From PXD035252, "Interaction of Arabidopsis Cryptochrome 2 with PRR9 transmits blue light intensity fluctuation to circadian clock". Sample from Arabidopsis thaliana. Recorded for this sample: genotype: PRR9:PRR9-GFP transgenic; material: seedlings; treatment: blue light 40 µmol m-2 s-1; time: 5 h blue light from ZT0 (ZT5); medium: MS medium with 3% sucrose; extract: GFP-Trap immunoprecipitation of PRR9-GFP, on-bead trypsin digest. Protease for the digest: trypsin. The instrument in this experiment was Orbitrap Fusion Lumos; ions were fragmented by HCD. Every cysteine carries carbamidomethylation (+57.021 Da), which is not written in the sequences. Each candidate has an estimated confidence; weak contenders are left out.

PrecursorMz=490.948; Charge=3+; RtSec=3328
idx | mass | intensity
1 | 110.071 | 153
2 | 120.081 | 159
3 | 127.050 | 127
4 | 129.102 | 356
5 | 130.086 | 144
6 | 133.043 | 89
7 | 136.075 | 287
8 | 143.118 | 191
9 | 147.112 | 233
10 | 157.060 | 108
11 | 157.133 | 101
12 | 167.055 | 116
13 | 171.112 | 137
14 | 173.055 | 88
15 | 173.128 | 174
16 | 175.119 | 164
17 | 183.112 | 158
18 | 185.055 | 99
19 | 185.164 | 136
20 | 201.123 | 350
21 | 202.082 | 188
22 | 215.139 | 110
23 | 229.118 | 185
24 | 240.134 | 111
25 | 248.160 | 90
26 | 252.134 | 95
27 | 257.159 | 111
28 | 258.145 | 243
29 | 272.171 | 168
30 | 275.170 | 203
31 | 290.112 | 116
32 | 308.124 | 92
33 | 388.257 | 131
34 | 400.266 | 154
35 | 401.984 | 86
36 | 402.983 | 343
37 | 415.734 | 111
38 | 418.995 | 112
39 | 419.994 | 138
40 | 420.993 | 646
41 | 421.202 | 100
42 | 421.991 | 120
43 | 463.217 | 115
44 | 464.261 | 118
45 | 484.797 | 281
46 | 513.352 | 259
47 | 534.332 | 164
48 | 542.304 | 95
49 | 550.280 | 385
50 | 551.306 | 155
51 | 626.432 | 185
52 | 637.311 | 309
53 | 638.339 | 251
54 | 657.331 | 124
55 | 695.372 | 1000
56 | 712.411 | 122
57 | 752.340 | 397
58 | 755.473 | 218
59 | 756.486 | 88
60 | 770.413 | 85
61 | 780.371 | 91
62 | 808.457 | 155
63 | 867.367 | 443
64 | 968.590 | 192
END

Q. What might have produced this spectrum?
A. SNTTVGGVEILKPR, very high, 99%

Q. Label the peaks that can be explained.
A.
484.797 y9²⁺
513.352 y4
755.473 y6
968.590 y9
202.082 b2
626.432 y5
272.171 y2
534.332 y10²⁺
175.119 y1
400.266 y3
185.055 b2-NH3
Another precursor seems to contribute: LDDSPMFR, 2+, precursor 490.73. Ions: b2 229.118, y4 550.280, y5 637.311, y6 752.340, y7 867.367